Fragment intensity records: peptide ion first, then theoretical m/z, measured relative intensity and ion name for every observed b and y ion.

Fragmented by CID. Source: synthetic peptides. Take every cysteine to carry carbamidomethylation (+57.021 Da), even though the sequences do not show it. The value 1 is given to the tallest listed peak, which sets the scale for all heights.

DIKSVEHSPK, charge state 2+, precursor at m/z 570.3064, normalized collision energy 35
(244.166 | 0.06) "y2", (272.160 | 0.03) "b5++", (331.198 | 0.21) "y3", (357.213 | 0.01) "b3", (392.203 | 0.01) "y7++", (405.211 | 0.01) "b7++", (444.245 | 0.04) "b4", (448.727 | 0.06) "b8++", (456.251 | 0.41) "y8++", (468.257 | 0.14) "y4",
(497.254 | 0.06) "b9++", (512.793 | 1.00) "y9++", (543.314 | 0.11) "b5", (597.299 | 0.07) "y5", (672.356 | 0.07) "b6", (696.367 | 0.13) "y6", (783.400 | 0.51) "y7", (809.415 | 0.11) "b7", (896.447 | 0.23) "b8", (911.495 | 0.10) "y8",
(993.500 | 0.01) "b9"

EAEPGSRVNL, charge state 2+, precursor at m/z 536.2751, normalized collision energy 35
(201.087 | 0.03) "b2", (246.145 | 0.06) "y2", (294.677 | 0.02) "y5++", (330.130 | 0.19) "b3", (345.213 | 0.03) "y3", (371.714 | 1.00) "y7++", (413.706 | 0.02) "b8++", (427.182 | 0.07) "b4", (436.235 | 0.10) "y8++", (470.728 | 0.33) "b9++",
(471.754 | 0.15) "y9++", (484.204 | 0.03) "b5", (501.314 | 0.15) "y4", (571.236 | 0.03) "b6", (588.346 | 0.02) "y5", (645.368 | 0.04) "y6", (727.337 | 0.01) "b7", (742.421 | 0.73) "y7", (826.405 | 0.04) "b8", (871.463 | 0.04) "y8"

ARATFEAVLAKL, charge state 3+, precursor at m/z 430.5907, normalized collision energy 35
(132.102 | 0.11) "y1", (166.121 | 0.02) "y3++", (200.619 | 0.04) "b4++", (222.663 | 0.07) "y4++", (260.197 | 0.12) "y2", (272.197 | 0.24) "y5++", (299.183 | 0.03) "b3", (307.715 | 0.20) "y6++", (331.234 | 0.52) "y3", (338.674 | 0.29) "b6++",
(372.237 | 0.05) "y7++", (374.193 | 0.61) "b7++", (400.230 | 0.05) "b4", (423.727 | 0.75) "b8++", (444.318 | 0.97) "y4", (445.771 | 0.23) "y8++", (480.269 | 0.86) "b9++", (496.295 | 0.02) "y9++", (515.788 | 0.28) "b10++", (543.386 | 0.24) "y5",
(547.299 | 0.06) "b5", (579.835 | 1.00) "b11++", (609.864 | 0.01) "y11++", (614.424 | 0.11) "y6", (676.341 | 0.13) "b6", (747.378 | 0.24) "b7", (846.447 | 0.12) "b8", (959.531 | 0.02) "b9", (1030.568 | 0.12) "b10"

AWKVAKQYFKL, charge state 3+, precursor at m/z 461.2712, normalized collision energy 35
(132.102 | 0.02) "y1", (258.124 | 0.14) "b2", (260.197 | 0.04) "y2", (342.713 | 0.03) "b6++", (349.697 | 0.04) "y5++", (386.219 | 0.02) "b3", (407.265 | 0.09) "y3", (413.745 | 0.05) "y6++", (449.263 | 0.19) "y7++", (485.287 | 0.06) "b4",
(498.797 | 0.15) "y8++", (556.324 | 0.07) "b5", (561.808 | 0.03) "b9++", (562.845 | 1.00) "y9++", (570.329 | 0.11) "y4", (625.856 | 0.24) "b10++", (655.885 | 0.15) "y10++", (684.419 | 0.09) "b6", (698.387 | 0.04) "y5", (996.588 | 0.01) "y8",
(1122.609 | 0.02) "b9"

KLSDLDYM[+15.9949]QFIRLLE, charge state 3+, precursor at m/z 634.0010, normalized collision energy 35
(261.145 | 0.02) "y2", (459.774 | 0.01) "y7++", (491.731 | 0.04) "b8++", (530.330 | 0.08) "y4", (533.292 | 0.01) "y8++", (555.760 | 0.03) "b9++", (557.329 | 0.01) "b5", (614.823 | 0.04) "y9++", (643.414 | 0.10) "y5", (672.356 | 0.04) "b6",
(685.837 | 0.03) "b11++", (763.887 | 0.18) "b12++", (790.482 | 0.04) "y6", (820.429 | 0.62) "b13++", (835.420 | 0.02) "b7", (876.971 | 1.00) "b14++", (918.541 | 0.03) "y7", (982.455 | 0.01) "b8"

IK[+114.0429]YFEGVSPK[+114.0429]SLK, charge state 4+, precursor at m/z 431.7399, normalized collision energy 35
(147.113 | 0.03) "y1", (178.618 | 0.03) "b2++", (229.478 | 0.01) "y5+++", (260.197 | 0.04) "y2", (291.512 | 0.03) "y7+++", (310.519 | 0.04) "y8+++", (333.684 | 0.09) "b4++", (343.713 | 0.25) "y5++", (347.229 | 0.14) "y3", (353.533 | 0.02) "y9+++",
(356.229 | 0.09) "b2", (387.229 | 0.38) "y6++", (398.205 | 0.38) "b5++", (402.556 | 0.15) "y10+++", (456.910 | 0.22) "y11+++", (459.910 | 0.02) "b10+++", (465.274 | 1.00) "y8++", (476.250 | 0.04) "b7++", (488.921 | 0.02) "b11+++", (519.293 | 0.07) "b3",
(519.766 | 0.03) "b8++", (526.616 | 0.02) "b12+++", (529.796 | 0.23) "y9++", (537.623 | 0.42) "y12+++", (589.367 | 0.06) "y4", (603.330 | 0.08) "y10++", (666.361 | 0.12) "b4", (684.862 | 0.10) "y11++", (686.420 | 0.15) "y5", (732.878 | 0.02) "b11++",
(773.452 | 0.09) "y6", (795.404 | 0.03) "b5", (852.425 | 0.04) "b6"

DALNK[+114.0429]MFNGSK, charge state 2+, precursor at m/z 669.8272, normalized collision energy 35
(234.145 | 0.04) "y2", (291.166 | 0.17) "y3", (300.155 | 0.11) "b3", (405.209 | 0.32) "y4", (414.198 | 0.08) "b4", (463.232 | 0.07) "y7++", (467.726 | 0.01) "b7++", (520.253 | 0.47) "y8++", (524.748 | 0.02) "b8++", (552.278 | 0.56) "y5",
(553.258 | 0.11) "b9++", (576.795 | 0.80) "y9++", (612.314 | 1.00) "y10++", (656.336 | 0.21) "b5", (683.318 | 0.83) "y6", (787.377 | 0.18) "b6", (925.456 | 0.40) "y7", (934.445 | 0.15) "b7", (1039.499 | 0.44) "y8", (1048.488 | 0.11) "b8",
(1105.510 | 0.03) "b9", (1152.583 | 0.05) "y9", (1192.542 | 0.07) "b10"

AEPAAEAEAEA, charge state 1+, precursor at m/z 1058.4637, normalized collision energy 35
(369.177 | 0.04) "b4", (440.214 | 0.04) "b5", (569.257 | 0.14) "b6", (619.257 | 0.02) "y6", (640.294 | 0.19) "b7", (690.294 | 0.02) "y7", (769.336 | 0.34) "b8", (840.373 | 0.48) "b9", (969.416 | 1.00) "b10", (987.427 | 0.05) "y10"

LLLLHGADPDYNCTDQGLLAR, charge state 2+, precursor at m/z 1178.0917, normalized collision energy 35
(453.344 | 0.01) "b4", (529.346 | 0.02) "y5", (590.402 | 0.09) "b5", (647.424 | 0.03) "b6", (657.404 | 0.19) "y6", (718.461 | 0.06) "b7", (772.431 | 0.03) "y7", (819.365 | 0.01) "y14++", (833.488 | 0.64) "b8", (854.883 | 0.01) "y15++",
(873.479 | 0.01) "y8", (930.541 | 0.01) "b9", (942.433 | 0.06) "b17++", (951.924 | 0.19) "y17++", (1008.466 | 0.04) "y18++", (1033.510 | 0.03) "y9", (1045.568 | 0.14) "b10", (1065.008 | 0.04) "y19++", (1121.550 | 0.02) "y20++", (1147.552 | 0.09) "y10",
(1208.631 | 0.03) "b11", (1310.616 | 0.25) "y11", (1322.674 | 0.03) "b12", (1425.643 | 0.02) "y12", (1482.705 | 0.01) "b13", (1522.695 | 1.00) "y13", (1637.722 | 0.08) "y14", (1698.779 | 0.13) "b15", (1708.760 | 0.04) "y15", (1765.781 | 0.18) "y16",
(1826.838 | 0.02) "b16", (1902.840 | 0.04) "y17"

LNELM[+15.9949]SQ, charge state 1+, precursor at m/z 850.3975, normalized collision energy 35
(357.177 | 0.14) "b3", (381.144 | 0.43) "y3", (470.261 | 0.12) "b4", (494.228 | 0.23) "y4", (617.296 | 1.00) "b5", (623.271 | 0.25) "y5", (704.328 | 0.59) "b6", (737.313 | 0.05) "y6"

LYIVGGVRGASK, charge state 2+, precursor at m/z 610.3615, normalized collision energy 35
(234.145 | 0.03) "y2", (277.155 | 0.54) "b2", (362.203 | 0.04) "y4", (366.212 | 0.04) "y8++", (390.239 | 0.33) "b3", (415.746 | 0.12) "y9++", (472.288 | 0.45) "y10++", (489.307 | 0.05) "b4", (518.305 | 0.09) "y5", (546.329 | 0.03) "b5",
(553.819 | 0.20) "y11++", (603.350 | 0.05) "b6", (617.373 | 0.03) "y6", (674.394 | 0.20) "y7", (702.419 | 0.04) "b7", (731.416 | 1.00) "y8", (830.484 | 0.67) "y9", (858.520 | 0.06) "b8", (943.568 | 0.31) "y10", (986.578 | 0.11) "b10",
(1073.610 | 0.09) "b11", (1106.632 | 0.01) "y11"

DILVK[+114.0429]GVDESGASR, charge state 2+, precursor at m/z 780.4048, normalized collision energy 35
(229.118 | 0.05) "b2", (262.151 | 0.02) "y2", (333.188 | 0.01) "y3", (342.202 | 0.29) "b3", (390.210 | 0.06) "y4", (441.271 | 0.14) "b4", (477.242 | 0.13) "y5", (560.273 | 0.25) "y10++", (606.284 | 0.19) "y6", (609.807 | 0.38) "y11++",
(666.349 | 0.49) "y12++", (683.409 | 0.16) "b5", (721.311 | 0.29) "y7", (740.430 | 0.02) "b6", (820.380 | 0.10) "y8", (839.499 | 0.08) "b7", (877.401 | 1.00) "y9", (954.525 | 0.07) "b8", (1083.568 | 0.04) "b9", (1119.539 | 0.49) "y10",
(1170.600 | 0.03) "b10", (1218.607 | 0.09) "y11", (1227.622 | 0.01) "b11", (1298.659 | 0.03) "b12", (1331.691 | 0.02) "y12", (1385.691 | 0.02) "b13"